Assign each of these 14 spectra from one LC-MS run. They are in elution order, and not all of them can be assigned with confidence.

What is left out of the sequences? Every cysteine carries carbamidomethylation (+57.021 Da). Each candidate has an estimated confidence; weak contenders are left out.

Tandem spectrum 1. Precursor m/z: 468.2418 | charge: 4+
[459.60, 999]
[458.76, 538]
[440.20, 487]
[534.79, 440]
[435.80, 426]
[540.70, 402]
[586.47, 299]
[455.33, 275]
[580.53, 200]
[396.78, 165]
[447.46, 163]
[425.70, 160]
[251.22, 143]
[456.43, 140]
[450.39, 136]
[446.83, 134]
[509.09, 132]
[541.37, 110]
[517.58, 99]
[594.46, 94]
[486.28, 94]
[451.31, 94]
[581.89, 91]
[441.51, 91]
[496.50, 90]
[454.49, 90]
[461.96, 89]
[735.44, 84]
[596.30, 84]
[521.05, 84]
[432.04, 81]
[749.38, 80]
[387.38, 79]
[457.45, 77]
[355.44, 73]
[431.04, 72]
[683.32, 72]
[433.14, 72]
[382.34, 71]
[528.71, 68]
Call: LHDINDKITHSSAYQK
Estimated probability: 60%
Labelled peaks: 540.70 y14^3; 396.78 b10^3; 251.22 b2; 509.09 y4 or y9-H2O^2; 594.46 b10^2; 581.89 y10^2; 596.30 y5; 683.32 y6

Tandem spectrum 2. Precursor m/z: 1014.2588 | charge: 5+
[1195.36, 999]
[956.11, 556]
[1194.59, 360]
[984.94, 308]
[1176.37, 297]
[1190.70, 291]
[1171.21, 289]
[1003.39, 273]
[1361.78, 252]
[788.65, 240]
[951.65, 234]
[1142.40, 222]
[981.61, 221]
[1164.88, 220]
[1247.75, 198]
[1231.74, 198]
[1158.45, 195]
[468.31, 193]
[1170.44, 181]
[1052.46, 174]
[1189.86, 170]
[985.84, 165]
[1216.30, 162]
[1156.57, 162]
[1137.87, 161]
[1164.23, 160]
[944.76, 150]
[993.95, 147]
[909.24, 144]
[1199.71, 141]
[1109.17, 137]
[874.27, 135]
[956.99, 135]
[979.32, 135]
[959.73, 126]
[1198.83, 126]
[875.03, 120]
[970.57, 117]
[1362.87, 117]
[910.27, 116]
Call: unassigned

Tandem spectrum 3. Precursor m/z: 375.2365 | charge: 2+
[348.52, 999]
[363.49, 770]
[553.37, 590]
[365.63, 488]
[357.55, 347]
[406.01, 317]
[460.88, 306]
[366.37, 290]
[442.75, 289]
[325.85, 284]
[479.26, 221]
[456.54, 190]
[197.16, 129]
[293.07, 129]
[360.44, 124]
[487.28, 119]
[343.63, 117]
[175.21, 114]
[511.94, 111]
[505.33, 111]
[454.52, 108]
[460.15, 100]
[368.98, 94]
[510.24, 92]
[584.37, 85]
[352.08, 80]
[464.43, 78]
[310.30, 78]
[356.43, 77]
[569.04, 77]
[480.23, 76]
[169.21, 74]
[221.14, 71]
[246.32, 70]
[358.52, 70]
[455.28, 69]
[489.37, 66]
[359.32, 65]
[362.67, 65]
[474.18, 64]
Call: VPPIPAR
Estimated probability: 90%
Precursor error: -1.5 ppm
Intensity explained: 20%
Bond coverage: 4 of 6
Labelled peaks: 553.37 y5; 366.37 precursor-H2O^2; 325.85 y6^2; 197.16 b2; 175.21 y1; 169.21 a2; 246.32 y2

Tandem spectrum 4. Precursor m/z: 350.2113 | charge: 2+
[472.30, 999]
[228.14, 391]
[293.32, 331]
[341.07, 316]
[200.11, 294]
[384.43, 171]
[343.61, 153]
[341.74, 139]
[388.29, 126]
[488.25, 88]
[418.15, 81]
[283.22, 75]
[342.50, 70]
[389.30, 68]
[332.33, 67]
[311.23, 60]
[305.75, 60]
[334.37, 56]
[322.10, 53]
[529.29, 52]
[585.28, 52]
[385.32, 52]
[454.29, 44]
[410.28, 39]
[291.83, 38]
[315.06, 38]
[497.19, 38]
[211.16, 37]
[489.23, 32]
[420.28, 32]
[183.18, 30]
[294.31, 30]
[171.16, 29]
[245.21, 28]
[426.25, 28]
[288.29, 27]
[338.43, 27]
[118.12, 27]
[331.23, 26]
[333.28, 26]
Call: no peptide assigned

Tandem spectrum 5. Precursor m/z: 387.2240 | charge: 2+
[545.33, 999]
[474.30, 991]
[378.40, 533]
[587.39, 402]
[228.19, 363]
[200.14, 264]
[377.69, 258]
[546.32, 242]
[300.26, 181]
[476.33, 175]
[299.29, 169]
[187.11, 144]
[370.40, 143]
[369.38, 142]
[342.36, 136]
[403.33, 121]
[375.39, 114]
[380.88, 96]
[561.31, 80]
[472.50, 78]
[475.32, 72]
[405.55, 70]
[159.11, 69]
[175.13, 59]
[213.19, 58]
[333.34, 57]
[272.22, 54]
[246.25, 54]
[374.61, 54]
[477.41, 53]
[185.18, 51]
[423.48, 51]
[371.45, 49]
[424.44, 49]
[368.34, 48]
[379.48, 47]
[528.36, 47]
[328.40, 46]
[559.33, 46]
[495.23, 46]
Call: DAIVEVK
Estimated probability: 60%
Labelled peaks: 474.30 y4; 378.40 precursor-H2O^2; 587.39 y5; 228.19 y2-H2O; 300.26 b3; 187.11 b2; 375.39 y3; 475.32 y4 isotope; 159.11 a2; 272.22 a3; 246.25 y2; 528.36 b5

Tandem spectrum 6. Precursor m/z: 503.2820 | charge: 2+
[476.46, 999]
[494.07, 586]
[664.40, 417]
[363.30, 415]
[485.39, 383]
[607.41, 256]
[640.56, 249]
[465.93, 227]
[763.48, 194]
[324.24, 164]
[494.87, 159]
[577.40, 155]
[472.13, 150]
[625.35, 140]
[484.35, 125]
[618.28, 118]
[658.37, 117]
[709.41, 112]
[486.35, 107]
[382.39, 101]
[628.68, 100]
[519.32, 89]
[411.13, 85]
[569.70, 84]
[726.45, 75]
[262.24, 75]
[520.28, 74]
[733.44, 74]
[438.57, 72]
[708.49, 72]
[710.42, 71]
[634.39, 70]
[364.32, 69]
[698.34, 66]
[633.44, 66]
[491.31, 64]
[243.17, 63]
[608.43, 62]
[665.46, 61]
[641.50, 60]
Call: EIVSTITSR
Estimated probability: 99%
Precursor error: -0.8 ppm
Intensity explained: 53%
Bond coverage: 6 of 8
Labelled peaks: 476.46 y4; 494.07 precursor-H2O^2; 664.40 y6; 363.30 y3; 763.48 y7; 324.24 b3-H2O; 577.40 y5; 625.35 b6-H2O; 382.39 y7^2; 726.45 b7-H2O; 262.24 y2; 364.32 y3 isotope; 243.17 b2; 665.46 y6 isotope

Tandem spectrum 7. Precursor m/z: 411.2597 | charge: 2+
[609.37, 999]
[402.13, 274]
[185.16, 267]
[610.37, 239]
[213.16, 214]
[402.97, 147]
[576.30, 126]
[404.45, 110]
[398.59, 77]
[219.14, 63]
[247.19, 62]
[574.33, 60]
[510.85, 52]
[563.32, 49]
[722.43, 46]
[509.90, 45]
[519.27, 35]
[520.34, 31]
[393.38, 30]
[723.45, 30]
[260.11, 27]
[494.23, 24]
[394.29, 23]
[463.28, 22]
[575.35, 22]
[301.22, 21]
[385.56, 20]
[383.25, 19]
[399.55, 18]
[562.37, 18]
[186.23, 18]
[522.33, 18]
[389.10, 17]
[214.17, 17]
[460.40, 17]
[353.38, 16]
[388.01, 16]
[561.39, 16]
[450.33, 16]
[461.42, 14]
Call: VISYVLK
Estimated probability: 85%
Precursor error: -1.2 ppm
Intensity explained: 63%
Bond coverage: 4 of 6
Labelled peaks: 609.37 y5; 402.13 precursor-H2O^2; 185.16 a2; 610.37 y5 isotope; 213.16 b2; 722.43 y6; 260.11 y2; 463.28 b4; 562.37 b5

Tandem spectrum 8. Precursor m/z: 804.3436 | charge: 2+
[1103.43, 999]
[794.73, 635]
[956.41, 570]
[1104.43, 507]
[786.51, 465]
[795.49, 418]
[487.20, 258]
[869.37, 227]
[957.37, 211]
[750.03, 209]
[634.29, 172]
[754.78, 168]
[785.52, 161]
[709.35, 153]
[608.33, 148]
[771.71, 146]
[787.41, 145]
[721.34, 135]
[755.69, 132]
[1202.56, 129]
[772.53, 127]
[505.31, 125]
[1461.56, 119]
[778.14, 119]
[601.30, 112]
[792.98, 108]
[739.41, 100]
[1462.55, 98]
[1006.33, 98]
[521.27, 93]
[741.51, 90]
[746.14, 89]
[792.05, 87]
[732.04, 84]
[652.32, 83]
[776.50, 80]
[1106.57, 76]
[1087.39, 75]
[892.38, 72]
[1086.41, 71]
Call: no peptide assigned

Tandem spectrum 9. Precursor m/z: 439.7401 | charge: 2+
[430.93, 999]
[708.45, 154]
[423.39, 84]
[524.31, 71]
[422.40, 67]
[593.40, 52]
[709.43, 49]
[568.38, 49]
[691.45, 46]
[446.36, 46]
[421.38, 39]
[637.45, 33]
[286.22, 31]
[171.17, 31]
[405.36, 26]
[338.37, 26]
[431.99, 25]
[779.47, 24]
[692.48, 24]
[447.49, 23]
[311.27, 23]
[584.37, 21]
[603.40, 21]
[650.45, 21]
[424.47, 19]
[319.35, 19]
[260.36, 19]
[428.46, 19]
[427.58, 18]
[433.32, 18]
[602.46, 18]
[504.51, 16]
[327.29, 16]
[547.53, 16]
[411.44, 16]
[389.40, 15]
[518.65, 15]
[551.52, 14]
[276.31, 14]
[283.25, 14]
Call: VADFGLTR
Estimated probability: 85%
Alternatives: IGDFGLTR 10%
The evidence is split between these peptides.
Precursor error: -0.1 ppm
Intensity explained: 68%
Bond coverage: 5 of 7
Labelled peaks under the best match: 430.93 precursor-H2O^2; 708.45 y6; 593.40 y5; 709.43 y6 isotope; 691.45 y6-NH3; 446.36 y4; 286.22 b3; 171.17 b2; 405.36 a4; 779.47 y7; 692.48 y6-NH3 isotope; 603.40 b6; 433.32 b4

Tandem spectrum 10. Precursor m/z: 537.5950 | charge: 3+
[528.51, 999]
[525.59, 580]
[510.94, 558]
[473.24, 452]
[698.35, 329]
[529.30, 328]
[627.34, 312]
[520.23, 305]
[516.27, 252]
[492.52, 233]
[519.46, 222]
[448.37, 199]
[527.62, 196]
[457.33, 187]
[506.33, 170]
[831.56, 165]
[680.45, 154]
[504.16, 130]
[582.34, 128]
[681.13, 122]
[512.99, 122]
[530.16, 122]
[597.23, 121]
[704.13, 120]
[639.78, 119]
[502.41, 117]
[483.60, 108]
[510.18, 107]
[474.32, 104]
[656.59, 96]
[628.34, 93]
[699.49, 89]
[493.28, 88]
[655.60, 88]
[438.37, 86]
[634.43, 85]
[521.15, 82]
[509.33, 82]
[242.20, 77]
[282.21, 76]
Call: WKPDLDSAASEYTK
Estimated probability: 50%
Labelled peaks: 698.35 y6; 627.34 y5; 448.37 b8-H2O^2; 457.33 b8^2; 510.18 b4-NH3; 628.34 y5 isotope; 699.49 y6 isotope; 509.33 b4-H2O

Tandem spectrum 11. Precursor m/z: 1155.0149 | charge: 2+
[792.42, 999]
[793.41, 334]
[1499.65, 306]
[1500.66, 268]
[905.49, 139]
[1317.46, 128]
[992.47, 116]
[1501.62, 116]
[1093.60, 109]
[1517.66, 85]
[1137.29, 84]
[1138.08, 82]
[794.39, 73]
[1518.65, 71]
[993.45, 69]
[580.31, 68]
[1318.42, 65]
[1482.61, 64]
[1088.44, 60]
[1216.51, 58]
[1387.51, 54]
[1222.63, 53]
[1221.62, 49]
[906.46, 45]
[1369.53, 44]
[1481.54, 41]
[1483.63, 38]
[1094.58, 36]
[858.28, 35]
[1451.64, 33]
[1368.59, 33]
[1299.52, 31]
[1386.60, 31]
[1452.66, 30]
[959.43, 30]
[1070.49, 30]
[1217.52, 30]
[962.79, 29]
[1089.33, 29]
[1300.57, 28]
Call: no confident match

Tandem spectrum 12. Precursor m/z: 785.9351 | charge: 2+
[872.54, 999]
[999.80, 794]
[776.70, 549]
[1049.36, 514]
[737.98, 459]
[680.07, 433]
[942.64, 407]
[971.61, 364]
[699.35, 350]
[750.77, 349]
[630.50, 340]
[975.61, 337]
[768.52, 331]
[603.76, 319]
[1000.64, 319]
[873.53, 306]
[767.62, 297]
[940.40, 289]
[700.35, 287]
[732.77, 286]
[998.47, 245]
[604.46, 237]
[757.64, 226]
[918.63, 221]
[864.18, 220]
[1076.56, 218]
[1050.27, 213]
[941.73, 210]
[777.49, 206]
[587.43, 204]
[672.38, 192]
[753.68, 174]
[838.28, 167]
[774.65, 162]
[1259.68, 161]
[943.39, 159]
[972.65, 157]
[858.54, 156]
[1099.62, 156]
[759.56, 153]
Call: unassigned

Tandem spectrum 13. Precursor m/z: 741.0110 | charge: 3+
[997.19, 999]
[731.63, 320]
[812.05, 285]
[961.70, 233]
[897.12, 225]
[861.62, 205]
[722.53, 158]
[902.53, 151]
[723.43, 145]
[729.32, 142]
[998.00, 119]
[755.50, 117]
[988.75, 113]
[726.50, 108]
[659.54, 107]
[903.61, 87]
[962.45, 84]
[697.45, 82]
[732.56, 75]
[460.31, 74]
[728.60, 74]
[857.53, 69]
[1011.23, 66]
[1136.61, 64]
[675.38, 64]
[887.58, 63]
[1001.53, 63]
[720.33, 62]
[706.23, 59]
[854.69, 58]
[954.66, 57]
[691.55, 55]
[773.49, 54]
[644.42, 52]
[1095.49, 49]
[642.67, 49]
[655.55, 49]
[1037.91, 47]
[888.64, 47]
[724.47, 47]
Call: unidentified

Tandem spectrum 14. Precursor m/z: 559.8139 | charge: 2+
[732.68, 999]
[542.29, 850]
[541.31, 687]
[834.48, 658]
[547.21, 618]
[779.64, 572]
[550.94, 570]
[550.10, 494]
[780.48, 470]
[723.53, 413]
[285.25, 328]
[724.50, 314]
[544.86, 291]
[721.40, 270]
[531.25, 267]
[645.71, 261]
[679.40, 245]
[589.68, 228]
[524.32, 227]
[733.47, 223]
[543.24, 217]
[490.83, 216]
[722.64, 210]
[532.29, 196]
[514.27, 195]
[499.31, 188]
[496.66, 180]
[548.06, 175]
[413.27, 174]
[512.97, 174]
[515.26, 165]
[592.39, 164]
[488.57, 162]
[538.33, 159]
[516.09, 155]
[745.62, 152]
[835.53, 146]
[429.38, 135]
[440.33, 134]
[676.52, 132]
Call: no confident match

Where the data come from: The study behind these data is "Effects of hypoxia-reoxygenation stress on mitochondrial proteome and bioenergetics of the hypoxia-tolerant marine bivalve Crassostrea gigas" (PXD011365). Source organism: Magallana gigas. Sample conditions: material: gill mitochondria; extract: phosphoprotein-enriched mitochondrial proteins. Protease for the digest: trypsin. Spectra were acquired by CID fragmentation. Expect fragment mass errors of up to 0.5 m/z.